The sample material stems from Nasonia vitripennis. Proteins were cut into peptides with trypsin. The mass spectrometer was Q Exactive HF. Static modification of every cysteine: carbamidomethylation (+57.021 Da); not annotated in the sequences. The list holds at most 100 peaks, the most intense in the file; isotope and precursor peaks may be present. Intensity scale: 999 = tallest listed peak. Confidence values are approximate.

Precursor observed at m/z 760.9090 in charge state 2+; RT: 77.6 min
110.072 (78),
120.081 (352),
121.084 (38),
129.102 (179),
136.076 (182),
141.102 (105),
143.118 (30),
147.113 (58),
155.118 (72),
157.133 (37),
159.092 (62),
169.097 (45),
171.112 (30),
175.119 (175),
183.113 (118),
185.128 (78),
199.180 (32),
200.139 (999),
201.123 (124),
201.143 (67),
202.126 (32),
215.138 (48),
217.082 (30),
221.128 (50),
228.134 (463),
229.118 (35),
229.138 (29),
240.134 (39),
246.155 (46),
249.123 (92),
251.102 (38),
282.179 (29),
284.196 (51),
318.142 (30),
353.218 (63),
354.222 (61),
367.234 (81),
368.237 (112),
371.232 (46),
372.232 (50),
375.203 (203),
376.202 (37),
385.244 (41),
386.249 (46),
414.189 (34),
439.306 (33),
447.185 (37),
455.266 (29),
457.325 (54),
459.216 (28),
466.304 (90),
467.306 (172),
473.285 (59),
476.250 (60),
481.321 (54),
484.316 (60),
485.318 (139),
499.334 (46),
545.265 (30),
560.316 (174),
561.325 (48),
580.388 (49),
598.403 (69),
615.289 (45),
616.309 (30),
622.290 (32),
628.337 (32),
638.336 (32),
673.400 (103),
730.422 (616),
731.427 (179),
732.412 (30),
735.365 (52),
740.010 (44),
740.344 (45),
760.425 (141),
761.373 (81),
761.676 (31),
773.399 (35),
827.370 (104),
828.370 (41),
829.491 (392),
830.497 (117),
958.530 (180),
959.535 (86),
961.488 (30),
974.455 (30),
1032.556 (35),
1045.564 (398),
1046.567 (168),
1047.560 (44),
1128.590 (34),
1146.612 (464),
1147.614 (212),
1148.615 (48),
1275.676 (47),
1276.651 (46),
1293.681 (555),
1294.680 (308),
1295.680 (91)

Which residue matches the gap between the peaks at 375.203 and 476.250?
The residue matching the gap of 101.047 is threonine (T), residue mass 101.048.

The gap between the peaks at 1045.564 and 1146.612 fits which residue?
The two peaks differ by 101.048; this matches threonine (T), residue mass 101.048.

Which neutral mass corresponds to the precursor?
That works out to 1519.803 Da: (m/z − 1.00728) × 2.

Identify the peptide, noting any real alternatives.
NIFTSEVGLSNLAR
Assignment confidence: 99%

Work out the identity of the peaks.
120.081 [Imm-F], 121.084 [Imm-F isotope], 143.118 [GL-CO internal], 157.133 [LA-CO internal], 171.112 [GL internal], 175.119 [y1], 183.113 [LS-H2O internal], 185.128 [LA internal], 200.139 [a2], 201.123 [LS internal], 201.143 [a2 isotope], 202.126 [LS internal isotope], 217.082 [SE internal], 221.128 [FT-CO internal], 228.134 [b2], 229.118 [EV internal], 229.138 [b2 isotope], 246.155 [y2], 249.123 [FT internal], 375.203 [b3], 376.202 [b3 isotope], 473.285 [y4], 476.250 [b4], 560.316 [y5], 561.325 [y5 isotope], 638.336 [y12-H2O^2+], 673.400 [y6], 730.422 [y7], 731.427 [y7 isotope], 829.491 [y8], 830.497 [y8 isotope], 958.530 [y9], 959.535 [y9 isotope], 1045.564 [y10], 1046.567 [y10 isotope], 1146.612 [y11], 1147.614 [y11 isotope], 1148.615 [y11 2nd isotope], 1276.651 [y12-NH3], 1293.681 [y12], 1294.680 [y12 isotope], 1295.680 [y12 2nd isotope]

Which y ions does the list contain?
y1, y2, y4, y5, y6, y7, y8, y9, y10, y11 and y12.

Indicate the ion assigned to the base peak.
Ion: a2. m/z: 200.139. Corresponds to the first 2 residues (NI), charge 1+, minus CO.